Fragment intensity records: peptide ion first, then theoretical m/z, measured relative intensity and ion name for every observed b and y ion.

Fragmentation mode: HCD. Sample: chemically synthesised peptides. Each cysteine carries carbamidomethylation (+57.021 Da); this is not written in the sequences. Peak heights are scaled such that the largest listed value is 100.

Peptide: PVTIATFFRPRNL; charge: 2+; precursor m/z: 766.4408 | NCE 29
132.10=7(y1)  197.13=66(b2)  298.18=92(b3)  411.26=30(b4)  482.30=30(b5)  499.30=83(y4)  561.31=9(y9 2+)  617.86=13(y10 2+)  643.87=53(b11 2+)  668.38=70(y11 2+)
700.89=59(b12 2+)  717.91=16(y12 2+)  730.41=7(b7)  802.47=13(y6)  949.54=12(y7)  1033.58=100(b9)  1050.58=30(y8)  1121.62=30(y9)  1234.71=11(y10)  1335.75=22(y11)

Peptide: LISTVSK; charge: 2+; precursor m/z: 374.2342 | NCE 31
147.11=18(y1)  227.18=11(b2)  234.14=82(y2)  333.21=25(y3)  434.26=11(y4)  521.29=100(y5)  634.38=24(y6)

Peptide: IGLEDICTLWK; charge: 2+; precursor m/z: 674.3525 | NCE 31
147.11=16(y1)  171.11=50(b2)  284.20=21(b3)  333.19=46(y2)  413.24=9(b4)  446.28=15(y3)  528.27=15(b5)  547.32=22(y4)  589.30=5(y9 2+)  641.35=3(b6)
707.35=60(y5)  820.44=43(y6)  902.43=7(b8)  935.47=100(y7)  1015.51=1(b9)  1064.51=97(y8)  1177.59=22(y9)  1234.61=99(y10)

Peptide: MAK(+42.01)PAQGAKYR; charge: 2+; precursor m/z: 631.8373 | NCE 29
175.12=1(y1)  203.08=3(b2)  373.19=44(b3)  445.75=22(y8 2+)  530.80=28(y9 2+)  566.32=4(y10 2+)  594.34=7(y5)  722.39=4(y6)  793.43=4(y7)  890.48=100(y8)
1060.59=3(y9)  1131.63=2(y10)

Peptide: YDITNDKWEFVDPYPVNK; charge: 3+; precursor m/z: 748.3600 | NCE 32
147.11=7(y1)  261.16=26(y2)  279.10=40(b2)  359.20=13(y6 2+)  360.22=3(y3)  392.18=5(b3)  416.71=2(y7 2+)  457.28=100(y4)  493.23=5(b4)  583.26=2(b9 2+)
620.34=14(y5)  656.80=2(b10 2+)  706.33=2(b11 2+)  717.39=88(y6)  722.30=4(b6)  761.39=2(y12 2+)  763.84=1(b12 2+)  832.42=32(y7)  850.39=3(b7)  875.93=1(y14 2+)
926.45=6(y15 2+)  931.49=10(y8)  982.99=3(y16 2+)  1036.47=9(b8)  1040.50=3(y17 2+)  1078.56=10(y9)  1165.52=15(b9)  1207.60=5(y10)  1312.58=7(b10)  1393.68=6(y11)
1526.68=2(b12)

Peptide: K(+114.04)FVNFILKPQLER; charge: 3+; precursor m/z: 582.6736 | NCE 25
175.12=8(y1)  321.68=20(y5 2+)  385.73=12(y6 2+)  390.21=13(b2)  442.27=6(y7 2+)  489.28=15(b3)  498.81=7(y8 2+)  572.35=10(y9 2+)  603.32=5(b4)  629.37=34(y10 2+)
642.36=94(y5)  678.90=100(y11 2+)  750.39=22(b5)  752.44=44(y12 2+)  770.45=16(y6)  863.48=24(b6)  883.54=20(y7)  976.56=32(b7)  996.62=3(y8)  1104.66=4(b8)

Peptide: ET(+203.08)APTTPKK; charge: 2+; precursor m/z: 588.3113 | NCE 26
147.11=14(y1)  336.21=31(y6 2+)  371.73=13(y7 2+)  372.26=52(y3)  434.18=5(b2)  473.31=12(y4)  574.36=4(y5)  671.41=100(y6)  742.45=60(y7)